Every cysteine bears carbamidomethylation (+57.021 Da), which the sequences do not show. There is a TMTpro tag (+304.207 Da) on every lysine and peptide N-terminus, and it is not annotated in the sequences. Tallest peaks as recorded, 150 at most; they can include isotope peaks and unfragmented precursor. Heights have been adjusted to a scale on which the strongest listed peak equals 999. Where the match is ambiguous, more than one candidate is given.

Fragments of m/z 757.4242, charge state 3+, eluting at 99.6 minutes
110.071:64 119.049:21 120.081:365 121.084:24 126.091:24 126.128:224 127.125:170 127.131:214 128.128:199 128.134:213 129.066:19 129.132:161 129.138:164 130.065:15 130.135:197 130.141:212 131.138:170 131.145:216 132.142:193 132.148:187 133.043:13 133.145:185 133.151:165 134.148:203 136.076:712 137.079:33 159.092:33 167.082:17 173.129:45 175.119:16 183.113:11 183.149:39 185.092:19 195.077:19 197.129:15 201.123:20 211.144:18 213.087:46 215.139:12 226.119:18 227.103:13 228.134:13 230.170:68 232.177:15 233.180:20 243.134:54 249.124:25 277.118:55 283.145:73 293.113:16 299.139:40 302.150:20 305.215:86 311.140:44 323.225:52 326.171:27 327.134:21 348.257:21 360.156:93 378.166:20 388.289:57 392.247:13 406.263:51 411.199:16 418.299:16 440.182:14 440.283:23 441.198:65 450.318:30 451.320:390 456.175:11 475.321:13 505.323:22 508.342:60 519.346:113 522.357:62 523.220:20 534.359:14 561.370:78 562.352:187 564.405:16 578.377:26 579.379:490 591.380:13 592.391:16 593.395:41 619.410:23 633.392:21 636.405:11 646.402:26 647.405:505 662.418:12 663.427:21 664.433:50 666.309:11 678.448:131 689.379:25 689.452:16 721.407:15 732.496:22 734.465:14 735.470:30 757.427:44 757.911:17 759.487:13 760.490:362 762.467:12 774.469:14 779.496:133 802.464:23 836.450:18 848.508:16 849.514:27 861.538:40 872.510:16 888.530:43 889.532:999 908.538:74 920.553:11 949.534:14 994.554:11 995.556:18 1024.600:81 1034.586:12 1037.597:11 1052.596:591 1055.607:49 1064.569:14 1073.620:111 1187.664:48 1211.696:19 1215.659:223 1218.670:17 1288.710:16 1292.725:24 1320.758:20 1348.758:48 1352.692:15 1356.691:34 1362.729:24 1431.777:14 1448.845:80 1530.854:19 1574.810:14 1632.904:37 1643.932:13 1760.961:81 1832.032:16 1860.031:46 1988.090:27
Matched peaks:
* 120.081 = imm(F)
* 121.084 = imm(F) isotope
* 126.128 = reporter
* 127.125 = reporter
* 127.131 = reporter
* 128.128 = reporter
* 128.134 = reporter
* 129.132 = reporter
* 129.138 = reporter
* 130.135 = reporter
* 130.141 = reporter
* 131.138 = reporter
* 131.145 = reporter
* 132.142 = reporter
* 132.148 = reporter
* 133.145 = reporter
* 133.151 = reporter
* 134.148 = reporter
* 136.076 = imm(Y)
* 137.079 = imm(Y) isotope
* 173.129 = internal TV-CO
* 183.113 = internal TV-H2O
* 201.123 = internal TV
* 215.139 = internal IE-CO
* 228.134 = internal VQ
* 243.134 = internal IE
* 249.124 = internal FE-CO
* 277.118 = internal FE
* 283.145 = internal YF-CO
* 293.113 = internal EY
* 299.139 = internal YY-CO
* 305.215 = whole tag
* 311.140 = internal YF
* 327.134 = internal YY
* 360.156 = internal FET-H2O
* 378.166 = internal FET
* 406.263 = b1
* 440.182 = internal YFE
* 451.320 = y1
* 456.175 = internal EYY
* 519.346 = b2
* 561.370 = y2-H2O
* 562.352 = y2-NH3
* 579.379 = y2
* 619.410 = a3
* 647.405 = b3
* 678.448 = y3
* 732.496 = a4
* 757.427 = prec+++
* 760.490 = b4
* 762.467 = y4-NH3
* 779.496 = y4
* 861.538 = a5
* 872.510 = b5-NH3
* 889.532 = b5
* 908.538 = y5
* 1024.600 = a6
* 1034.586 = b6-H2O
* 1037.597 = y6-H2O
* 1052.596 = b6
* 1055.607 = y6
* 1187.664 = a7
* 1215.659 = b7
* 1218.670 = y7
* 1362.729 = b8
* 1574.810 = b10-H2O
Rank 1: TLQIEYYFETVQK 99%
Molecular formula: C94[13C]14H166N18[15N]4O30
Calculated mass: 2269.2491 Da
Precursor mass error: +0.7 ppm
Explained intensity: 81%
Protein match: Copine-1 (Cpne1, D4A1R8)
Taxon: Rattus norvegicus
Measured neutral mass: 2269.251 Da
Residues whose order the peaks leave open: none

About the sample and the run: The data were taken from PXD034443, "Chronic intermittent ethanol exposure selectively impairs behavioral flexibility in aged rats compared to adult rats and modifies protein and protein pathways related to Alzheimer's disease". Derived from Rattus norvegicus. Conditions of this sample: material: hippocampus; time: young adult (8 weeks old at start); tmt mix: ethanol gavage and water gavage rats; fraction: 8. Digest: trypsin. The instrument was Q Exactive HF.